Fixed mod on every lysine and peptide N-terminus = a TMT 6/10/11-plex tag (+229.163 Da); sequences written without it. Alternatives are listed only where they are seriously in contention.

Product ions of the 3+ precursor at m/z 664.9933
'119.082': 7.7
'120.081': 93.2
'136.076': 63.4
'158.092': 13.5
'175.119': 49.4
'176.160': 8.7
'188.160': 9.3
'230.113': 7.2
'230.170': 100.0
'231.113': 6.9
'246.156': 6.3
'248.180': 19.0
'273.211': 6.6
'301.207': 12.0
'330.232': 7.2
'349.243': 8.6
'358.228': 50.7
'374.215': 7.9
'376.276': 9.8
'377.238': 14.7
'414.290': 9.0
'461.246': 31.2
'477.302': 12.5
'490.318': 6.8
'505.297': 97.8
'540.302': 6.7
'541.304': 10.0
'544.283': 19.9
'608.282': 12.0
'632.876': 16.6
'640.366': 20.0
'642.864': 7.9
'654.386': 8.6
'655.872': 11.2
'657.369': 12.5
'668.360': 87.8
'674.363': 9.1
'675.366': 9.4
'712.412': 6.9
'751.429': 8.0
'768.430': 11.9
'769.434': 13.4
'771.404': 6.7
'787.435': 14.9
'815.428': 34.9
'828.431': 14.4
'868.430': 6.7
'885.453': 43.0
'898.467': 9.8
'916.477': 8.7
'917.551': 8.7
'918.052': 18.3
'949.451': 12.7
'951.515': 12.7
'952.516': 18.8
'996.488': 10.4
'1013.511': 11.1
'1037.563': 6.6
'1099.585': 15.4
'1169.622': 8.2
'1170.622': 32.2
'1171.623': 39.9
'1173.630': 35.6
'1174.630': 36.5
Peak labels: 175.119 [y1 +R] | 246.156 [y2 +A] | 374.215 [y3 +Q] | 461.246 [y4 +S] | 608.282 [y5 +M(+15.99)] | 949.451 [y9] | 358.228 [b1 +Q] | 505.297 [b2 +F] | 668.360 [b3 +Y] | 815.428 [b4 +F] | 916.477 [b5 +T] | 158.092 [y1-NH3] | 544.283 [y5-CH4SO] | 657.369 [y6-CH4SO] | 828.431 [y8-CH4SO] | 885.453 [y9-CH4SO] | 1013.511 [y10-CH4SO] | 898.467 [b5-H2O] | 330.232 [a1] | 477.302 [a2] | 640.366 [a3] | 787.435 [a4] | 230.113 [internal-TQ] | 120.081 [immonium F] | 136.076 [immonium Y] | 230.170 [cleaved tag]
Top candidate: QFYFTQGGNLM(+15.99)SQAR - 99%
Chemical formula: C85[13C]4H134N23[15N]O26S | Error: -7.3 ppm | Explained intensity: 63% | Bond coverage: 11 of 14 | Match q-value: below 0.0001 | Measured neutral mass: 1991.958 Da | Order not shown by the fragments: G7-L10

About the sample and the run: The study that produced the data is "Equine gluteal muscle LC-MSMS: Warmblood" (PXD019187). Sample source (organism): Equus caballus. Conditions of this sample: strain: Warmblood; material: gluteus medius muscle; mixed groups: myofibrillar myopathy and control horses in one TMT10 set; extract: RIPA buffer protein extract, tryptic peptides. Protein cleavage by trypsin. Instrument for these spectra: Q Exactive HF.